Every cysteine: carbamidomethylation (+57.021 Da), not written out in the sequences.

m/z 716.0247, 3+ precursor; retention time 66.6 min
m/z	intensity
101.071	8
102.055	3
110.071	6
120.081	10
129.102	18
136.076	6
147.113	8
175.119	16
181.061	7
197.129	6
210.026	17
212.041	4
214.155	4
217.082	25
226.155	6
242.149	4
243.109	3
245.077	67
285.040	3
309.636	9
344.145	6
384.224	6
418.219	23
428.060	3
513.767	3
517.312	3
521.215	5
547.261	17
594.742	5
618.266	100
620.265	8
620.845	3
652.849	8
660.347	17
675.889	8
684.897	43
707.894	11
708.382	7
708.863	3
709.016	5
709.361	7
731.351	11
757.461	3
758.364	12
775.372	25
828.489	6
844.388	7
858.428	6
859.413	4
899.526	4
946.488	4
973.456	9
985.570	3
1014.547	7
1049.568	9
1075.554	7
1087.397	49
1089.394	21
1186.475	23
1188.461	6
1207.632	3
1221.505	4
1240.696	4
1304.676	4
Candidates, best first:
- AKEVEEFLQVNQIPGCER | 0.90
Mass error: -0.1 ppm
Bond coverage: 7 of 17
Interpreted peaks: 101.071: immonium Q, 102.055: immonium E, 120.081: immonium F, 175.119: y1, 309.636: y5^2, 521.215: y4, 618.266: y5, 731.351: y6, 859.413: y7, 946.488: b8, 973.456: y8

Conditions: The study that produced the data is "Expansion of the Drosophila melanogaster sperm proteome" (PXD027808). This one is from Drosophila melanogaster. Proteomic analysis of sperm isolated from seminal vesicles of Drosophila melanogaster males to expand the sperm proteome. Sperm came from 7-day-old virgin and mated males, about 300 males pooled per replicate, with two biological replicates per condition planned. The sample: strain: w1118; material: sperm from seminal vesicles; time: 7 days old; medium: cornmeal medium. The proteins had been digested by trypsin. Run on Q Exactive.